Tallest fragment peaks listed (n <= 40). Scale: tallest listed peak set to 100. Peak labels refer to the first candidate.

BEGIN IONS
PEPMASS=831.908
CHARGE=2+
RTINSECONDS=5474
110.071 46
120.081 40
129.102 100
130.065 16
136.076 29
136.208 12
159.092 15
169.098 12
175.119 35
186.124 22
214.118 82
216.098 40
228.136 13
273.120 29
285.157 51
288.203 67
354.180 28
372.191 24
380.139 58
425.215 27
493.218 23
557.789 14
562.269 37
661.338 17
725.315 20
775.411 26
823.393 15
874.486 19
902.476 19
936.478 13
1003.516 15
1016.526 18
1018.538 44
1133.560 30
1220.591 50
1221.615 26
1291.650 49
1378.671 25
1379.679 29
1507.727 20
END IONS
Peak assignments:
- y1, 175.119
- y2, 288.203
- y6, 775.411
- y7, 874.486
- y9, 1018.538
- y10, 1133.560
- y11, 1220.591
- y12, 1291.650
- y13, 1378.671
- b2, 214.118
- b3, 285.157
- b4, 372.191
- b4-H2O, 354.180
- b5-H2O, 425.215
- a1, 129.102
- a2, 186.124
- parent-NH3++, 823.393
- int(GAS), 216.098
- y13 13C, 1379.679
Best match: [Carbamidomethyl]-VGASASDGSVC[Carbamidomethyl]VLDLR (prob. 70%) or something unlisted (prob. 30%)
Precursor neutral mass: 1661.801 Da

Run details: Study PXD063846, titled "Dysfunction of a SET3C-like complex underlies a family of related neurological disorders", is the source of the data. The specimen is from Mus musculus. Experimental condition: strain: Flp-In T-REx 293; material: cells; genotype: TBLR1 knockout; treatment: bait: wild-type TBLR1-mCherry. Proteolysis was carried out with trypsin. Frag. method: HCD.